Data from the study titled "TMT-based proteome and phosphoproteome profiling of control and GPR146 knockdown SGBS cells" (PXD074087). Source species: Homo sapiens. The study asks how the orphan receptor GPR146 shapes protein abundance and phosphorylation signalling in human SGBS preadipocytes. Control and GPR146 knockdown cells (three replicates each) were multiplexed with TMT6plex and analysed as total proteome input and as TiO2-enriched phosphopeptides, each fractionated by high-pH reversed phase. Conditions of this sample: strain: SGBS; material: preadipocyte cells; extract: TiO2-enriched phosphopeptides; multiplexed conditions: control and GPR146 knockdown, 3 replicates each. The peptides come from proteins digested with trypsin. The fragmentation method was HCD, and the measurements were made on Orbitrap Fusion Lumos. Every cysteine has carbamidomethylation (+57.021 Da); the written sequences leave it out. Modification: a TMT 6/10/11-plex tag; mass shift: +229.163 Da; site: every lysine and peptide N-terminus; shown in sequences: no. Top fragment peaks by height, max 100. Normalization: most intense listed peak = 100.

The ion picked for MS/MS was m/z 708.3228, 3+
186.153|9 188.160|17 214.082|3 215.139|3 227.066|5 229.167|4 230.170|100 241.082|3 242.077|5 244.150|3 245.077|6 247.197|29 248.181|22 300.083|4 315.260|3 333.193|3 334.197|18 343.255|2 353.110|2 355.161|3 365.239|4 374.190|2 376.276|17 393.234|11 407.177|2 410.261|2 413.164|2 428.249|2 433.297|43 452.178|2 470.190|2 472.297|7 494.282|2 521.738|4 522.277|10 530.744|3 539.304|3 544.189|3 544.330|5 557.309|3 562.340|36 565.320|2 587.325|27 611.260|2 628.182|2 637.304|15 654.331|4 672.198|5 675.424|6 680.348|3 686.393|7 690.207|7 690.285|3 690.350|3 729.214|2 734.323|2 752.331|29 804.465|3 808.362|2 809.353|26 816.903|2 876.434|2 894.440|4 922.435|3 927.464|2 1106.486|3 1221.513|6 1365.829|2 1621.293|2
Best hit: YEDDGIS(ph)DDEIEGK (99%)
Elemental formula: C81[13C]8H138N17[15N]2O38P | Precursor error: +3.2 ppm | Cleavages seen: 11 of 13 | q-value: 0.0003 | Source protein: Lysine-specific demethylase 2A (KDM2A, Q9Y2K7) | Location: 22-35
Marked peaks: 230.17 -> whole tag; 365.24 -> a1; 376.28 -> y1; 393.23 -> b1; 433.30 -> y2; 494.28 -> a2; 522.28 -> b2; 544.33 -> y3-H2O; 562.34 -> y3; 637.30 -> b3; 675.42 -> y4; 734.32 -> b4-H2O; 752.33 -> b4; 804.47 -> y5; 809.35 -> b5; 894.44 -> a6; 922.44 -> b6; 1106.49 -> b8-H3PO4; 1221.51 -> b9-H3PO4